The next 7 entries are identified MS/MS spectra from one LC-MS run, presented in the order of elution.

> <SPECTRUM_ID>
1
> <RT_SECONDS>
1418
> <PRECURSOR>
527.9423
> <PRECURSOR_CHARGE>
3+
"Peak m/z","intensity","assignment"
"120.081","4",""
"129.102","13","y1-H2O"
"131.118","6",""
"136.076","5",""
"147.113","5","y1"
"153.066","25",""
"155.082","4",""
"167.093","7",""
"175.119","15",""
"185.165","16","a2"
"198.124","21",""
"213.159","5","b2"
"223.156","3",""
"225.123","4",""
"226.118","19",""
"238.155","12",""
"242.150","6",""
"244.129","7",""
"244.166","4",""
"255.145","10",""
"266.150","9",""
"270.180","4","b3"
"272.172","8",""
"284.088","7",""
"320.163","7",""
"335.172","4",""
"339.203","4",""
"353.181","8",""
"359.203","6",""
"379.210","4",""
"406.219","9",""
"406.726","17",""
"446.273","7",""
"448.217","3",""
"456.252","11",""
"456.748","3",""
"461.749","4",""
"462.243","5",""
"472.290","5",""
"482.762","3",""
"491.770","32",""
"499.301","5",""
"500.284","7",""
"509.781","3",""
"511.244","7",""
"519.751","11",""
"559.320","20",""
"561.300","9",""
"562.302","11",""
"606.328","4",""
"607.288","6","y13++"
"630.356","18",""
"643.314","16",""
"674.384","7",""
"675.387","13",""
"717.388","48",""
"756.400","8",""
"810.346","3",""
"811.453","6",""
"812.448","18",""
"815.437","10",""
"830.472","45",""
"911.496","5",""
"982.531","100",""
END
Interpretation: VIGVGGGGGNAVNHM(+15.99)VK - 0.90
Monoisotopic mass: 1580.8093 Da

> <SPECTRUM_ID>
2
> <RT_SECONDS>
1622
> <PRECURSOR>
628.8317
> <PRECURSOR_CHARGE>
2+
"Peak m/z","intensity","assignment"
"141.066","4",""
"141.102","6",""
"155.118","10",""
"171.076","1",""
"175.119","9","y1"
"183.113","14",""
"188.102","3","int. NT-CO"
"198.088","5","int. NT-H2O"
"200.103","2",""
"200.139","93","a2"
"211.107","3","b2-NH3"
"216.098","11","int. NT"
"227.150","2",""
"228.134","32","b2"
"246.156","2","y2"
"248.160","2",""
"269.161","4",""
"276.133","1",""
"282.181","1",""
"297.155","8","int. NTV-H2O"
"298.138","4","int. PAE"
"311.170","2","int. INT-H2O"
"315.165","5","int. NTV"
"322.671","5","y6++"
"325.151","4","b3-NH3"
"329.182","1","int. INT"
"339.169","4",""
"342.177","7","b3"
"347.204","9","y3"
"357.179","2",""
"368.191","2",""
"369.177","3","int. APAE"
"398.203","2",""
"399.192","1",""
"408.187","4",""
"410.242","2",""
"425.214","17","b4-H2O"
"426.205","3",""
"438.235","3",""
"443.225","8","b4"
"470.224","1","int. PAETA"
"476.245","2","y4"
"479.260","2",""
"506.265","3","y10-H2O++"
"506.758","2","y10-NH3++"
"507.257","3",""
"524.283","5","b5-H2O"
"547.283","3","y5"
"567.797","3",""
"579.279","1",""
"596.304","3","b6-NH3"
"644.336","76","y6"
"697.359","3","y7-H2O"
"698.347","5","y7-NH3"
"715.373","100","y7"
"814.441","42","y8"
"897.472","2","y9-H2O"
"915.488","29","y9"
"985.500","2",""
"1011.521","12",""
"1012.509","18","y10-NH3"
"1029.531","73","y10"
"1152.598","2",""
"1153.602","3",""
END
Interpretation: NINTVAPAETAR - 0.99
Monoisotopic mass: 1255.6521 Da

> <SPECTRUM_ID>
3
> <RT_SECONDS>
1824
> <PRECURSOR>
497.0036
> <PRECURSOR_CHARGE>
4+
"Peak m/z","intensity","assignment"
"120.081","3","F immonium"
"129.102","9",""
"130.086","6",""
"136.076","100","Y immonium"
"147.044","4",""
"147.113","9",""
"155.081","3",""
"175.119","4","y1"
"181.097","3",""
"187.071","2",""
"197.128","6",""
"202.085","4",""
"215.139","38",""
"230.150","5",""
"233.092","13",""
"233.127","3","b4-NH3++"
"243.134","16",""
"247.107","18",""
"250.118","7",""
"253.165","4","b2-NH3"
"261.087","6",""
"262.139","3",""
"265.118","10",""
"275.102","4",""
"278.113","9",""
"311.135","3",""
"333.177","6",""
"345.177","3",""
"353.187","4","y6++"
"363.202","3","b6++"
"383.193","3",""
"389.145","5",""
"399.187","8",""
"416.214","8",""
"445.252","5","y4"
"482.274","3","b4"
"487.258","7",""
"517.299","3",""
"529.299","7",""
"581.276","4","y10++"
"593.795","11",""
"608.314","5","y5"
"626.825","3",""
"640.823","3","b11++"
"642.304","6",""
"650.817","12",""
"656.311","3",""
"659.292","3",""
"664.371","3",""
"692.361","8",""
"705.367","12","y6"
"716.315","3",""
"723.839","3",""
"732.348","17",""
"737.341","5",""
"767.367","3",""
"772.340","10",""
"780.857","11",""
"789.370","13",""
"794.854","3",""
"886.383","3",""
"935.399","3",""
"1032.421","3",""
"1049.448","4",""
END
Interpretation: IRPDKDVDGFHPYNVGR - 0.90
Monoisotopic mass: 1983.9915 Da

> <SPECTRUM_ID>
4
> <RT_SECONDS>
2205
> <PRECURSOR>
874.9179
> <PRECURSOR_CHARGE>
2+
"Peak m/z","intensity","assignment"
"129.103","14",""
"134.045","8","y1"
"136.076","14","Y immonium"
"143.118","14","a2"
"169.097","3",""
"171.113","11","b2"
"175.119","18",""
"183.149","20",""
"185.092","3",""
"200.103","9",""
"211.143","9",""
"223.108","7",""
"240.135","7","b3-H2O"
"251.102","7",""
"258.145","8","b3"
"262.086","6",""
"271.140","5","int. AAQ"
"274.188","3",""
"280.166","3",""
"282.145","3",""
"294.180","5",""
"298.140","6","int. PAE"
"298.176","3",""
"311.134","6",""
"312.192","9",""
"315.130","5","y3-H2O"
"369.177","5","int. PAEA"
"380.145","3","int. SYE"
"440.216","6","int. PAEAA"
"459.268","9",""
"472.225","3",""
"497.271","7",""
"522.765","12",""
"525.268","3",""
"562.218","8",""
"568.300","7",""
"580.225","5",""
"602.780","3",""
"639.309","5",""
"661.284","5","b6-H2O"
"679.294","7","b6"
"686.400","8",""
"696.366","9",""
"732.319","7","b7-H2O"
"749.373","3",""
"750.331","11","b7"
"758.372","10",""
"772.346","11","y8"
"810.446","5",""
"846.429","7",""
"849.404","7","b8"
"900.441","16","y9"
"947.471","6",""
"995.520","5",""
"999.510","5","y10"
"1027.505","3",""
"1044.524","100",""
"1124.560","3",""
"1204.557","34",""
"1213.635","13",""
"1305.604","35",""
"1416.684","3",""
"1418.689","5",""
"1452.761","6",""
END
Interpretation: AVSYEEAVKPAEAAQAD - 0.99
Monoisotopic mass: 1747.8265 Da
Probable co-eluting peptide: GSSPITC(+57.02)PTC(+57.02)GGIGQVR [z=2] - y1 at 175.119; y2 at 274.188; y4 at 459.268; y8 at 846.429; y9 at 947.471; y10 at 1044.524; y11 at 1204.557; y12 at 1305.604; y13 at 1418.689

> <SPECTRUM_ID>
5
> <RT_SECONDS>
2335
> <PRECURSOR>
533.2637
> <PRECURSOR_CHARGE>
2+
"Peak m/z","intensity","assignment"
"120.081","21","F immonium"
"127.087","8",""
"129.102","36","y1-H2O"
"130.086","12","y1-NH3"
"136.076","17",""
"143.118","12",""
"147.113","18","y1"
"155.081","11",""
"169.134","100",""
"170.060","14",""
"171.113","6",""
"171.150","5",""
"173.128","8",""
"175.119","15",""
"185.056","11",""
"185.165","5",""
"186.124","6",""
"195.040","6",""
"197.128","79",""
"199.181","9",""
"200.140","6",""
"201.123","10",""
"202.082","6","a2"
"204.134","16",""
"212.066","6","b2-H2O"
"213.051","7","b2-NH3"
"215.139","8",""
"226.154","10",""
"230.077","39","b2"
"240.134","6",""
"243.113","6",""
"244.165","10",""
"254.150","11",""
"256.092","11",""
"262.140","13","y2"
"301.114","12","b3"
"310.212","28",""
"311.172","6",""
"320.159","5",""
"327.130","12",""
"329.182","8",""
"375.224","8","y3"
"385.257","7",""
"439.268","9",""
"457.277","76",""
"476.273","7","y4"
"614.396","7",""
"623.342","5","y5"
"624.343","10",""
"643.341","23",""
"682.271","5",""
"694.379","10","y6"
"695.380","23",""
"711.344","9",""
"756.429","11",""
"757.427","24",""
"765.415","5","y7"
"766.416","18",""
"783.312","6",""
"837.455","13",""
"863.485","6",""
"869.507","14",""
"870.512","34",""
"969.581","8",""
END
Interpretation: DNAAAFTLDK - 0.99
Monoisotopic mass: 1064.5138 Da

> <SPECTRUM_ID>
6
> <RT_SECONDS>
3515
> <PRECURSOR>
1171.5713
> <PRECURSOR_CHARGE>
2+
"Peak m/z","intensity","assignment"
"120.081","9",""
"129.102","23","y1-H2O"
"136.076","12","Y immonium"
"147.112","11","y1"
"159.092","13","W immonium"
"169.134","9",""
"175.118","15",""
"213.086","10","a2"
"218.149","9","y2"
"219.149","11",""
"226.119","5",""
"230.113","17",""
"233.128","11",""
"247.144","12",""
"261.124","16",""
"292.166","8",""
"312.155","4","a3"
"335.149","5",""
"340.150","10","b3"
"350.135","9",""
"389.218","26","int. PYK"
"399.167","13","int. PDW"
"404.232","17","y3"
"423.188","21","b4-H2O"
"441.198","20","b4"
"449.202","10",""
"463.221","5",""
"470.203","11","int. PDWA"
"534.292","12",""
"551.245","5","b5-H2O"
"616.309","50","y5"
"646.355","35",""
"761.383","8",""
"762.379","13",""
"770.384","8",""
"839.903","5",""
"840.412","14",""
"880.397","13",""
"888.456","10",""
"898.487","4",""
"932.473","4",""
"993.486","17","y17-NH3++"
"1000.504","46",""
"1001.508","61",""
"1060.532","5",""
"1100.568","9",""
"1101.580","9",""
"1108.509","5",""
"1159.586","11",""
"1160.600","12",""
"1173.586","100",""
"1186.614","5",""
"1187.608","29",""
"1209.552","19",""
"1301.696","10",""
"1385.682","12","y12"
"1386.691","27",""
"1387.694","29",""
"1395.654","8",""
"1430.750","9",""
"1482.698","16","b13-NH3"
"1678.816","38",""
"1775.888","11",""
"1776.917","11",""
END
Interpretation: (-17.03)-QEVTQPYKPSTWAQVPDWAK - 0.90
Monoisotopic mass: 2341.1379 Da

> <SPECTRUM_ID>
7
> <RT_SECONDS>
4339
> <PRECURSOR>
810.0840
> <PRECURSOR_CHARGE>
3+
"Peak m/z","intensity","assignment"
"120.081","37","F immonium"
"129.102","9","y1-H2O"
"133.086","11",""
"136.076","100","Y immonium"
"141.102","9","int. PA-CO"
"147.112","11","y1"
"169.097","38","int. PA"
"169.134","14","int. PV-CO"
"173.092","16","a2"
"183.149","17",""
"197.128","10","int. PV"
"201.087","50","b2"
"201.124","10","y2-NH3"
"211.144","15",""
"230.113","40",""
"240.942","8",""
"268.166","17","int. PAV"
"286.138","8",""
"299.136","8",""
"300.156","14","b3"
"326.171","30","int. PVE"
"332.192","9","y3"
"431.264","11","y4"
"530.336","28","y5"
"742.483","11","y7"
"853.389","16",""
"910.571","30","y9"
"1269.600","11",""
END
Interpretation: AEVFDFPVEYYASPAVIVVNAK - 0.90
Monoisotopic mass: 2427.2362 Da

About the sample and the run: The protease used was trypsin. Mass spectrometer Q Exactive Plus, fragmentation HCD.